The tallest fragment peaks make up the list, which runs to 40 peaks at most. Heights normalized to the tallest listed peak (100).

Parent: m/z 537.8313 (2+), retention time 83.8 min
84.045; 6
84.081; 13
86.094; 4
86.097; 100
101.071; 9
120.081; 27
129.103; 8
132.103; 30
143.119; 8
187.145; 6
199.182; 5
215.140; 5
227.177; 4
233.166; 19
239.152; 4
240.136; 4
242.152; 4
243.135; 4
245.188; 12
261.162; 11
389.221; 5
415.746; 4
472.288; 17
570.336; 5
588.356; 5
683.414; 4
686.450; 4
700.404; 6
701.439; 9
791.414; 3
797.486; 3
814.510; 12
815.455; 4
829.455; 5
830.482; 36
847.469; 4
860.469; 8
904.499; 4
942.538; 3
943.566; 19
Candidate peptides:
1. FLQKALEIL, 0.99
PTMs: none; Elemental formula: C52H87N11O13; Monoisotopic mass: 1073.6485 Da; Precursor mass error: -0.4 ppm; Share of listed intensity explained: 81%; Bonds covered: 6 of 8; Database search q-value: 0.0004; Source protein: Protein FAM50A (FAM50A, Q14320); Location: 226-234; Residues whose order the peaks leave open: F1-L2, K4-A5
Peak identities:
84.045; 6 imm E-H2O
84.081; 13 imm K-NH3
86.094; 4 ?
86.097; 100 imm L/I
101.071; 9 imm Q
120.081; 27 imm F
129.103; 8 ?
132.103; 30 y1
143.119; 8 ?
187.145; 6 ?
199.182; 5 ?
215.140; 5 LE-CO internal
227.177; 4 y2-H2O
233.166; 19 a2
239.152; 4 ?
240.136; 4 ?
242.152; 4 LQ internal
243.135; 4 LE internal
245.188; 12 y2
261.162; 11 b2
389.221; 5 b3
415.746; 4 b7++
472.288; 17 b8++
570.336; 5 ?
588.356; 5 b5
683.414; 4 ?
686.450; 4 y6
700.404; 6 ?
701.439; 9 b6
791.414; 3 ?
797.486; 3 y7-NH3
814.510; 12 y7
815.455; 4 ?
829.455; 5 ?
830.482; 36 b7
847.469; 4 ?
860.469; 8 ?
904.499; 4 ?
942.538; 3 ?
943.566; 19 b8

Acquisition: The specimen is from Homo sapiens. Conditions of this sample: run type: fraction series; strain: SK-N-MC expressing HLA-A*02:01; material: cells; health: Ewing sarcoma; treatment: interferon gamma; dose: 100 IU/mL; time: 24 h; extract: HLA class I peptides (bb7.2 immunoprecipitation); fraction: 1. Which protease was used? None; the peptides were measured undigested. These are HCD spectra acquired on Orbitrap Fusion.